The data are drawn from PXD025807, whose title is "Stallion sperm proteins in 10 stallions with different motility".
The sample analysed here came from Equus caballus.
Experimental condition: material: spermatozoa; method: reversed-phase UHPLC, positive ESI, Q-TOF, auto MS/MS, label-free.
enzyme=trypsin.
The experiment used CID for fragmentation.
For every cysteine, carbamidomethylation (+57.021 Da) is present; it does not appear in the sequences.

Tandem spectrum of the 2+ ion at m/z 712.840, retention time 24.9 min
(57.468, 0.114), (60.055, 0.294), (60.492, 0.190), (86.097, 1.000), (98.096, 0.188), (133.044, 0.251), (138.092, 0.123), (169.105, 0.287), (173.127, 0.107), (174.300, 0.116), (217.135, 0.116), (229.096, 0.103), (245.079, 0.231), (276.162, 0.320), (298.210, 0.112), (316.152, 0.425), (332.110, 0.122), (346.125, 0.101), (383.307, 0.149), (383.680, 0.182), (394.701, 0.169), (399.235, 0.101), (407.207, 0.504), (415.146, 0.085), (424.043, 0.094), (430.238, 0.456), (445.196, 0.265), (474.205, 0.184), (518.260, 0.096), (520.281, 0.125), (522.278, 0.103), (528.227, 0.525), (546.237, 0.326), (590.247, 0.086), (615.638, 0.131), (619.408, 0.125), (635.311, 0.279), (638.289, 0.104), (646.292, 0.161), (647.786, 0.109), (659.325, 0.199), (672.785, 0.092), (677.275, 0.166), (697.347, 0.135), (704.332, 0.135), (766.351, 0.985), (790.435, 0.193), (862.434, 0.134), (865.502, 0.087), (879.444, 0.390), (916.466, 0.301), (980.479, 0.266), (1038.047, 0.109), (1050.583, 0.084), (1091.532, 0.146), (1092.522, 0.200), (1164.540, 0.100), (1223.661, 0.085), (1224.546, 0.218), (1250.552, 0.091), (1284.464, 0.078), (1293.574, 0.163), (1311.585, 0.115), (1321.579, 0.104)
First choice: LSDETLMDIMTR [0.99]
PTMs: none
Source protein: hexokinase (HK1, A0A5F5PLX4)
Location: 52-63
Taxon: Equus caballus
Neutral mass: 1423.665 Da
Stretches of unproven order: none
Labelled peaks: 86.097 L/I immonium; 173.127 a2; 276.162 y2; 316.152 b3; 383.680 y6^2; 407.207 y3; 445.196 b4; 520.281 y4; 528.227 b5-H2O; 546.237 b5; 635.311 y5; 647.786 y11-NH3^2; 659.325 b6; 704.332 precursor-NH3^2; 766.351 y6; 879.444 y7; 980.479 y8; 1091.532 y9-H2O; 1224.546 y10; 1250.552 b11; 1293.574 y11-H2O; 1311.585 y11